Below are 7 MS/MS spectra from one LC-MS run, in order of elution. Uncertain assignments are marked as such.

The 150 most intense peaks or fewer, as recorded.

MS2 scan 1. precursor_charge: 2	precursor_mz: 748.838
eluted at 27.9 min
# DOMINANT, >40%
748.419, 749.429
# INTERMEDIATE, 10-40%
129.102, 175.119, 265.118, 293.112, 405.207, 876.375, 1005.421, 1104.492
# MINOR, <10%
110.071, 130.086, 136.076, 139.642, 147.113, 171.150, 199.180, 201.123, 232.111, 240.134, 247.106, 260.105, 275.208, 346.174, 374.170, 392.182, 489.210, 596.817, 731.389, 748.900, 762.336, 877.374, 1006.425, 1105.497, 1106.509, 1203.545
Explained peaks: y1+ +R (175.119) | y3+ +TE (405.207) | y6+ +NQD (762.336) | y7+ +N (876.375) | y8+ +E (1005.421) | y9+ +V (1104.492) | y10+ +V (1203.545) | b2+ +EY (293.112) | b3+ +V (392.182) | b3-H2O+ (374.170) | a2+ (265.118) | imm(Y) (136.076) | y7+ isotope (877.374) | y8+ isotope (1006.425) | y9+ isotope (1105.497) | y9+ 2nd isotope (1106.509)
Top hit: EYVVENNQDTER at M+1 (confident, 99%)
Cleavages seen: 7 of 11; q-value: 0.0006; Protein match: Serine hydroxymethyltransferase (DPMN_127942, A0A9D4JZN4); Taxon: Dreissena polymorpha; Neutral mass: 1495.661 Da (M+1 peak)

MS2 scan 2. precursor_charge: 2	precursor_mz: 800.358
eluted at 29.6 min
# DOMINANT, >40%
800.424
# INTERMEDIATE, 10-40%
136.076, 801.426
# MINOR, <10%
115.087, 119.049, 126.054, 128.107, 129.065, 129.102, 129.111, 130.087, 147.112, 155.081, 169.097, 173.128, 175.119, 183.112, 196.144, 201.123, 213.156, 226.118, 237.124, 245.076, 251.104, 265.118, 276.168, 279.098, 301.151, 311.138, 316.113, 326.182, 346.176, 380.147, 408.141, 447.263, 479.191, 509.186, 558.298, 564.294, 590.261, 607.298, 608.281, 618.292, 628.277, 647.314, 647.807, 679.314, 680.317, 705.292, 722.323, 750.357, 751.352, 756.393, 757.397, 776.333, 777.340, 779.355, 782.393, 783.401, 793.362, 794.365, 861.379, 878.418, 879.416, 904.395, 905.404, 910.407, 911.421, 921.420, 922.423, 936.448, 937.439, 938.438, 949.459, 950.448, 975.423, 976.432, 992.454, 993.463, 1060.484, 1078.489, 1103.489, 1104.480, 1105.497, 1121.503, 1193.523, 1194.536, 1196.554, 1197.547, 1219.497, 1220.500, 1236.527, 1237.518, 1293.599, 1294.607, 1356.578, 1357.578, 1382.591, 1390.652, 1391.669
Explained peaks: y1+ +R (175.119) | y2+ +T (276.168) | y3+ +K[Carbamyl] (447.263) | y4+ +C[Carbamidomethyl] (607.298) | y5+ +D (722.323) | y6+ +A (793.362) | y7+ +Q (921.420) | y8+ +A (992.454) | y9+ +E (1121.503) | y10+ +D (1236.527) | b2+ +VT (201.123) | y5-NH3+ (705.292) | y6-NH3+ (776.333) | y7-NH3+ (904.395) | y9-H2O+ (1103.489) | y9-NH3+ (1104.480) | y10-NH3+ (1219.497) | b2-H2O+ (183.112) | b3-H2O+ (346.176) | a2+ (173.128) | int TY-CO (237.124) | int DE (245.076) | int YD-CO (251.104) | int TY (265.118) | int YD (279.098) | int DEA (316.113) | int TYD (380.147) | int YDE (408.141) | int TYDE (509.186) | imm(Y) (136.076) | y6-NH3+ isotope (777.340) | y6+ isotope (794.365) | y7-NH3+ isotope (905.404) | y7+ isotope (922.423) | y8+ isotope (993.463) | y10-NH3+ isotope (1220.500)
Top hit: VTYDEAQADC[Carbamidomethyl]K[Carbamyl]TR (fairly confident, 90%)
Cleavages seen: 11 of 12; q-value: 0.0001; Protein match: C-type lectin domain-containing protein (DPMN_159138, A0A9D4IMM0); Taxon: Dreissena polymorpha; Neutral mass: 1598.701 Da

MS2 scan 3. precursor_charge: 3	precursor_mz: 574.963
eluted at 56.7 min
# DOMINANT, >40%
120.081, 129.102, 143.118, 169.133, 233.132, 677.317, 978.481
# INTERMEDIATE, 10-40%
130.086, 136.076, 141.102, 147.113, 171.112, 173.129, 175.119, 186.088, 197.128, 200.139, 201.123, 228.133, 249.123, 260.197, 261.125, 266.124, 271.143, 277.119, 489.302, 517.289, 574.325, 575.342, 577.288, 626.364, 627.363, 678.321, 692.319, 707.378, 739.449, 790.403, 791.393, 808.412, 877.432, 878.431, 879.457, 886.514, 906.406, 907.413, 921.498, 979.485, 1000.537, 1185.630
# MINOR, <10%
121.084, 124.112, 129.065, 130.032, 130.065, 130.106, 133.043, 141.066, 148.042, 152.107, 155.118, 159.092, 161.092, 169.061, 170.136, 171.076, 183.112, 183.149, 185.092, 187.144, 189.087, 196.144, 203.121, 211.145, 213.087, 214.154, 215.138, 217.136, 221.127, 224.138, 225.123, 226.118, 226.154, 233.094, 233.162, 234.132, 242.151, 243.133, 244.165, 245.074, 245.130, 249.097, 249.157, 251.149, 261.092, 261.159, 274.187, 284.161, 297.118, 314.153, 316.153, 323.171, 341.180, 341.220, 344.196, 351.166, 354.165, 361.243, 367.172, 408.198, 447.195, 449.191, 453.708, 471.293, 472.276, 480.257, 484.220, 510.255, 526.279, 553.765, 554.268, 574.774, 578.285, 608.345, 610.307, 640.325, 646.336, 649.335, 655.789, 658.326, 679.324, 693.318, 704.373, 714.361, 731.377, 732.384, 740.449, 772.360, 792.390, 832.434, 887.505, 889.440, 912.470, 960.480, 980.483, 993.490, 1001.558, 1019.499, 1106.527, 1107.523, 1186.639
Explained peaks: y1+ +K (147.113) | y2+ +L (260.197) | y3+ +T (361.243) | y4+ +Q (489.302) | y5+ +H (626.364) | y6+ +I (739.449) | y7+ +F (886.514) | y8+ +N (1000.537) | y10+ +GQ (1185.630) | y12++ +FE (731.377) | b2+ +M[Oxidation]I (261.125) | b3+ +F (408.198) | y1-H2O+ (129.102) | y1-NH3+ (130.086) | y4-H2O+ (471.293) | y4-NH3+ (472.276) | y5-H2O+ (608.345) | y11-NH3++ (649.335) | b2-CH4SO+ (197.128) | b3-CH4SO+ (344.196) | b7-CH4SO+ (772.360) | a2+ (233.132) | int HQT (367.172) | int GQNF (447.195) | int IHQT (480.257) | int FIHQ (526.279) | imm(F) (120.081) | imm(F) isotope (121.084) | a2+ isotope (234.132) | y5+ isotope (627.363) | y6+ isotope (740.449) | y10+ isotope (1186.639)
Top hit: M[Oxidation]IFEGQNFIHQTLK at M+1 (confident, 99%)
Cleavages seen: 11 of 13; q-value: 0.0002; Protein match: L-type lectin-like domain-containing protein (DPMN_140559, A0A9D4JGT0); Taxon: Dreissena polymorpha; Neutral mass: 1721.867 Da (M+1 peak)

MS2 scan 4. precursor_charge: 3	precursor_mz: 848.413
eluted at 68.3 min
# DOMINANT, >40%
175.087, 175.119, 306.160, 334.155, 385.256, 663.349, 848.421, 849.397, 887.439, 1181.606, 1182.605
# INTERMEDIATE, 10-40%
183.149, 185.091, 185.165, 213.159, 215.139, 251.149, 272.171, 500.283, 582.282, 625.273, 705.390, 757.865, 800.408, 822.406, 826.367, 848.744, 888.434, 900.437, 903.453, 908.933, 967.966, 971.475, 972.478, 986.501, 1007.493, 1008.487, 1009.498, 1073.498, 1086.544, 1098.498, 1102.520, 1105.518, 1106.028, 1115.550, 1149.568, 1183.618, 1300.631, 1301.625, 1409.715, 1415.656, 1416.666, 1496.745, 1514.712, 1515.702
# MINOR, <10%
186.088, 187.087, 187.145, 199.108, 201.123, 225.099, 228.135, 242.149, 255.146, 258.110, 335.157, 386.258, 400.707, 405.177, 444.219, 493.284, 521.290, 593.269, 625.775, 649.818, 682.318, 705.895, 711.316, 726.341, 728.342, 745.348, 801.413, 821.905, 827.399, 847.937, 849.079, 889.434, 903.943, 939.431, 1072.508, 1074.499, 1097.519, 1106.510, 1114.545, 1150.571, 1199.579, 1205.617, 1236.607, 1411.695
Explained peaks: y1+ +R (175.119) | y2+ +P (272.171) | y3+ +L (385.256) | y4+ +D (500.283) | y5+ +Y (663.349) | y6+ +H (800.408) | y6++ (400.707) | y7+ +S (887.439) | y7++ (444.219) | y8+ +V (986.501) | y9+ +Q (1114.545) | y11+ +GE (1300.631) | y12+ +D (1415.656) | y13+ +V (1514.712) | y13++ (757.865) | y14++ +K (821.905) | y15++ +Y (903.453) | y16++ +E (967.966) | y18++ +FQ (1105.518) | b2+ +FW (334.155) | y2-NH3+ (255.146) | y9-NH3+ (1097.519) | a2+ (306.160) | int SH (225.099) | int QV (228.135) | int QE (258.110) | int FQE (405.177) | b2+ isotope (335.157) | y3+ isotope (386.258) | y6+ isotope (801.413) | y14++ isotope (822.406) | y18++ isotope (1106.028) | y11+ isotope (1301.625) | y12+ isotope (1416.666)
Top hit: FWFQEYKVDGEQVSHYDLPR (fairly confident, 90%)
Cleavages seen: 16 of 19; Neutral mass: 2542.217 Da

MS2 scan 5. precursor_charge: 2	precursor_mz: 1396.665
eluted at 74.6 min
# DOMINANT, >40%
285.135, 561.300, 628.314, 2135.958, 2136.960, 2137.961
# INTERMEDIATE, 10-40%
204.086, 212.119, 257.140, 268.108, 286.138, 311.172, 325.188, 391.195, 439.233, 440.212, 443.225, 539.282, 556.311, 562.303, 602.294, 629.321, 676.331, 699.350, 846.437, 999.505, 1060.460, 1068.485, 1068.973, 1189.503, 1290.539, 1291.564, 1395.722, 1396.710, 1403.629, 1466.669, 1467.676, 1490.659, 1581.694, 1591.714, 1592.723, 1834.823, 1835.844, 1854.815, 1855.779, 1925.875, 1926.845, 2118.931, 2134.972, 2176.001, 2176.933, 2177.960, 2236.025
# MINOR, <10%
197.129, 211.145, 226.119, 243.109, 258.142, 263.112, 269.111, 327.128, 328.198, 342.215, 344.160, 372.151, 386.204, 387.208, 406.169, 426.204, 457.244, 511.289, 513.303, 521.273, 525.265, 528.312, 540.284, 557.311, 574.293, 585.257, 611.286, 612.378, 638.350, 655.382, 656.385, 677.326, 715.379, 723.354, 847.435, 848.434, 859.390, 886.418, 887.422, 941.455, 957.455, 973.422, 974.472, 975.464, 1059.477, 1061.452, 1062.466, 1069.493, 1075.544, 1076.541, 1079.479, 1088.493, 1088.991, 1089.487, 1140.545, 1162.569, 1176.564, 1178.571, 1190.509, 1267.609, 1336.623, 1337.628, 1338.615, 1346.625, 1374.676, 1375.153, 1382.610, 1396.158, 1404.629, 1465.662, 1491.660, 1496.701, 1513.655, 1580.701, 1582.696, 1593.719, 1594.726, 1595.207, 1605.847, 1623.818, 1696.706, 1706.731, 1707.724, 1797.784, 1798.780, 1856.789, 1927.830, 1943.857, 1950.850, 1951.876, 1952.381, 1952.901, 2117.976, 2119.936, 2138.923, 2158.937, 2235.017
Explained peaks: y13+ (1591.714) | y14+ +D (1706.731) | y15+ +K (1834.823) | b2+ +YY (327.128) | b18+ (2236.025) | y16-NH3++ (973.422) | y13+ isotope (1592.723) | y13+ 2nd isotope (1593.719) | y13+ 3rd isotope (1594.726) | y14+ isotope (1707.724)
Top hit: YYVM[Oxidation]QKQKDQIQSYLSESHDER at M+1 (tentative, 55%)
Neutral mass: 2791.315 Da (M+1 peak)

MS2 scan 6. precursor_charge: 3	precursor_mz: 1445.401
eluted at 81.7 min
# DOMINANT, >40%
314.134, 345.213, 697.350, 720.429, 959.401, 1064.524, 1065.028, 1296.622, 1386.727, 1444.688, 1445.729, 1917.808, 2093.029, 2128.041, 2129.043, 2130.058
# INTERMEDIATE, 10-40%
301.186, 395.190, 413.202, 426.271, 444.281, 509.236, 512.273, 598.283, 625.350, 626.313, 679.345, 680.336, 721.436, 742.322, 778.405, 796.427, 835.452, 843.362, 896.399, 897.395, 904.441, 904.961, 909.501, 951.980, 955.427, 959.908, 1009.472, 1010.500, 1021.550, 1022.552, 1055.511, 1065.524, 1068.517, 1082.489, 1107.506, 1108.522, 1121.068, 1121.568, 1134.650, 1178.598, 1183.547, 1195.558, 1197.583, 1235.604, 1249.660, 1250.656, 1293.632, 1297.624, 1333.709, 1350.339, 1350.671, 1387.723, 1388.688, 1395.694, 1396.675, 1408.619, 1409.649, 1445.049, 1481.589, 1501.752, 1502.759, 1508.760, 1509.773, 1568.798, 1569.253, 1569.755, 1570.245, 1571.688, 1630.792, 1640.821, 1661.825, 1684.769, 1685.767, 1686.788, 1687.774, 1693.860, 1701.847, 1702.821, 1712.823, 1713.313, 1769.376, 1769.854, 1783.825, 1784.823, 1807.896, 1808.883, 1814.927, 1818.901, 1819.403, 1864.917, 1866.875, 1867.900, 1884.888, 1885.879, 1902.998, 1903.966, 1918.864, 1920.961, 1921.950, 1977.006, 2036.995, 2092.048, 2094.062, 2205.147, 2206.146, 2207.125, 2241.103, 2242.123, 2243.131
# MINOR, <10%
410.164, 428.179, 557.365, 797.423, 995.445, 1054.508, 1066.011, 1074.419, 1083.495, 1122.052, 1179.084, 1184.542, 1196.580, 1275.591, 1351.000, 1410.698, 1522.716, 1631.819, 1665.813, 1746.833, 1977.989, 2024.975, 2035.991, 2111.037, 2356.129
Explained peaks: y3+ +TPK (345.213) | y4+ +V (444.281) | y5+ +I (557.365) | y6+ +Y (720.429) | y7+ +D (835.452) | y9+ +SV (1021.550) | y10+ +L (1134.650) | y11+ +D (1249.660) | y12+ +H (1386.727) | y13+ +D (1501.752) | y14+ +E (1630.792) | y15+ +A (1701.847) | y16+ +L (1814.927) | y19+ +PES (2128.041) | y19++ (1064.524) | y20+ +I (2241.103) | y20++ (1121.068) | y21+ +D (2356.129) | y27++ (1569.253) | y30++ +TSV (1712.823) | y31++ +I (1769.376) | y32++ +V (1818.901) | y36+++ (1350.339) | b6+ (598.283) | b7+ +V (697.350) | b8+ +V (796.427) | b9+ +I (909.501) | b13+ (1333.709) | b17+ (1864.917) | y4-H2O+ (426.271) | y19-NH3+ (2111.037) | y19-H2O++ (1055.511) | b7-H2O+ (679.345) | b8-H2O+ (778.405) | p+++ (1445.049) | int PDT (314.134) | int PDTV (413.202) | int NPDT (428.179) | int PDTVV (512.273) | y6+ isotope (721.436) | y9+ isotope (1022.552) | y19++ isotope (1065.028) | y19++ 2nd isotope (1065.524) | y20++ isotope (1121.568) | y11+ isotope (1250.656) | y36+++ isotope (1350.671) | y36+++ 2nd isotope (1351.000) | y12+ isotope (1387.723) | y13+ isotope (1502.759) | y27++ isotope (1569.755) | y27++ 2nd isotope (1570.245) | y30++ isotope (1713.313) | y32++ isotope (1819.403) | y19+ isotope (2129.043) | y19+ 2nd isotope (2130.058) | y20+ isotope (2242.123) | y20+ 2nd isotope (2243.131)
Top hit: AVNPDTVVITSVHEC[Carbamidomethyl]Q[Deamidated]IIDIPESLAEDHDLSVDYIVTPK at M+1 (leaning, 80%); AVNPDTVVITSVHEC[Carbamidomethyl]QIIDIPESLAEDHDLSVDYIVTPK at M+2 (doubtful, 10%)
Protein match: Methenyltetrahydrofolate synthase domain-containing protein (DPMN_070751, A0A9D3Z3N2); Taxon: Dreissena polymorpha; Neutral mass: 4333.181 Da (M+1 peak)

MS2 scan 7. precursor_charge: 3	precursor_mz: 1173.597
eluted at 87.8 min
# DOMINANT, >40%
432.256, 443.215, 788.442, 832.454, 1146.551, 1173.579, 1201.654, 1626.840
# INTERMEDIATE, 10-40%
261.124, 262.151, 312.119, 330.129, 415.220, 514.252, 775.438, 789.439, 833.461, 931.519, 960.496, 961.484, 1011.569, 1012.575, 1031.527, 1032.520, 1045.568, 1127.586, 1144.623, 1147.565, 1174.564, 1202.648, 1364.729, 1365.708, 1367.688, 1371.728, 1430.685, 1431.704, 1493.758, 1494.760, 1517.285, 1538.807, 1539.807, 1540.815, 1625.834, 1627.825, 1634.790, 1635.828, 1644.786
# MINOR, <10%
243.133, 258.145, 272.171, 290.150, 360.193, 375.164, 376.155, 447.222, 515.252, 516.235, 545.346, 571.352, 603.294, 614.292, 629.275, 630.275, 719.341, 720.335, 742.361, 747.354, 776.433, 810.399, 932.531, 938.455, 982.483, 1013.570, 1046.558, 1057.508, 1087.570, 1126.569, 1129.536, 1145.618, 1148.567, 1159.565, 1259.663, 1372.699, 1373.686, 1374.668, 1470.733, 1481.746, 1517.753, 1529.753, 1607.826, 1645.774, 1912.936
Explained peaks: y7+ (775.438) | y8+ +G (832.454) | y9+ +V (931.519) | y10+ +N (1045.568) | y11+ +V (1144.623) | y12+ +G (1201.654) | y13+ +Y (1364.729) | y14+ +E (1493.758) | b16+ (1912.936) | b19++ +IEY (1159.565) | b24++ (1372.699) | y3-NH3+ (360.193) | y4-NH3+ (447.222) | y11-NH3+ (1127.586) | y28-NH3++ (1607.826) | b13-NH3++ (720.335) | y8+ isotope (833.461) | y11+ isotope (1145.618) | y12+ isotope (1202.648) | y14+ isotope (1494.760)
Top hit: ATDIADLNDEELREK[hydroxyisobutyryl]LIEYGVNVGPITSTTR (doubtful, 35%)
Neutral mass: 3517.769 Da

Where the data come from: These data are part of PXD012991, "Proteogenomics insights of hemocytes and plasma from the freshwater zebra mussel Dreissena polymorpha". The sample originates from Dreissena polymorpha. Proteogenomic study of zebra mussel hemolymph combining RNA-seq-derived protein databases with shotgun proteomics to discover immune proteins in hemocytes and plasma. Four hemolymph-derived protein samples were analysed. Digested with trypsin. The spectra were recorded on Q Exactive.